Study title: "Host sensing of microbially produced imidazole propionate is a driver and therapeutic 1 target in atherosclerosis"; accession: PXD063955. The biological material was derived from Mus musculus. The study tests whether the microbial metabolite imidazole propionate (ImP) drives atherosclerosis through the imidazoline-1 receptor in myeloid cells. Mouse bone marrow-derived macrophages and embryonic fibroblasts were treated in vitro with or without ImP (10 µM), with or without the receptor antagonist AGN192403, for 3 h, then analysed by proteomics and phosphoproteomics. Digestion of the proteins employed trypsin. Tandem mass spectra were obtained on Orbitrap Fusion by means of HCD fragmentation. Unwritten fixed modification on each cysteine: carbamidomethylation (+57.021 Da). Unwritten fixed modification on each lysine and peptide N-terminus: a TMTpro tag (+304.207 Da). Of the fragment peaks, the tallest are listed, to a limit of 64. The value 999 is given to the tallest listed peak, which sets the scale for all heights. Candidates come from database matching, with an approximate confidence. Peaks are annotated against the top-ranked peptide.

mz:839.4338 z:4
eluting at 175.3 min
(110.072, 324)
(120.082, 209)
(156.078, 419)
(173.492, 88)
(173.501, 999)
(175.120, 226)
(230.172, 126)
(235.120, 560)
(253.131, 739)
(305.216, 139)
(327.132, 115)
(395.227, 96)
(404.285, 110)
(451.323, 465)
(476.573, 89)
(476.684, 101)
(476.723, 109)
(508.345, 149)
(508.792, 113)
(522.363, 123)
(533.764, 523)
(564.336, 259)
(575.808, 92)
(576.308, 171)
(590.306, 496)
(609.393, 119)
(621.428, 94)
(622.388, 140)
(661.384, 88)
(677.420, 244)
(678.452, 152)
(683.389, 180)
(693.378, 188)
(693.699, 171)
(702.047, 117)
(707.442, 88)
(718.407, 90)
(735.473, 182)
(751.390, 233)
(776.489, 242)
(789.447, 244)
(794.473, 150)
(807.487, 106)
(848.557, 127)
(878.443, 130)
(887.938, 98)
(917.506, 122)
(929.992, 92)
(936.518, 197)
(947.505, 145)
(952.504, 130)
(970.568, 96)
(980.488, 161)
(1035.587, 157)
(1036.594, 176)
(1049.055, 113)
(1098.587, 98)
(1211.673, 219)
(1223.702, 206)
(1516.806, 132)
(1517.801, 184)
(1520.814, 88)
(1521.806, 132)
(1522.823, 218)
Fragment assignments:
175.120 → y1
751.390 → y7
947.505 → y9
564.336 → b3
693.378 → b4
980.488 → b7
110.072 → H immonium
305.216 → cleaved tag
Sequence: TSAETADVATSELLVNQASTNPVPGDGLHR
Probability: 60%
Observed mass: 3353.706 Da